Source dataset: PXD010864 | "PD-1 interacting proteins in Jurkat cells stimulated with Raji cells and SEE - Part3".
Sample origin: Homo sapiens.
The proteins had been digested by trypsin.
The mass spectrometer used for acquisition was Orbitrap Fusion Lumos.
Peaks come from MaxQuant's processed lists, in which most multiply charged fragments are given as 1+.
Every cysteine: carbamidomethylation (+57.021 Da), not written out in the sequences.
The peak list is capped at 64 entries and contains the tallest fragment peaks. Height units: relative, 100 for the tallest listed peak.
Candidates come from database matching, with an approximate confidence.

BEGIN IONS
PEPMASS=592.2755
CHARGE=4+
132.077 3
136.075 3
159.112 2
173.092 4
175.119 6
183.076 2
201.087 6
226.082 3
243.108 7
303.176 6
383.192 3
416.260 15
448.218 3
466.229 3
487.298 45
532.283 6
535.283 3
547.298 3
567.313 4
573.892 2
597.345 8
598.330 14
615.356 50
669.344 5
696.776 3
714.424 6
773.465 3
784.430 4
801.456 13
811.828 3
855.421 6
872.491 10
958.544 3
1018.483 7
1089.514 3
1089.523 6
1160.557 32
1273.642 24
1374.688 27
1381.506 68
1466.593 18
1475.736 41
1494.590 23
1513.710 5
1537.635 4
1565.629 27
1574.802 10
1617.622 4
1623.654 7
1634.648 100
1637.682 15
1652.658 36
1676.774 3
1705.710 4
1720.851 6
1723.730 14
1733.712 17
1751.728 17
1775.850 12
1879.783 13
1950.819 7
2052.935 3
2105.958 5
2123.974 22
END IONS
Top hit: NQALNTDNYGHDLASVQALQR + a calcium ion in place of two protons (+37.947 Da) (site open)
Chance of being right: 90%
Protein: Spectrin alpha chain, non-erythrocytic 1 (SPTAN1, Q13813)
Protein's organism: Homo sapiens
Precursor neutral mass: 2365.073 Da
Fragment matches:
175.119: y1
303.176: y2
416.260: y3
487.298: y4
615.356: y5
714.424: y6
801.456: y7
872.491: y8
2052.935: y18
2123.974: y19
243.108: b2
1381.506: b12
1494.590: b13
1565.629: b14
1652.658: b15
1751.728: b16
1879.783: b17
1950.819: b18
598.330: y5-NH3
784.430: y7-NH3
2105.958: y19-H2O
226.082: b2-NH3
1634.648: b15-H2O
1733.712: b16-H2O
1466.593: a13
1537.635: a14
1723.730: a16
136.075: immonium Y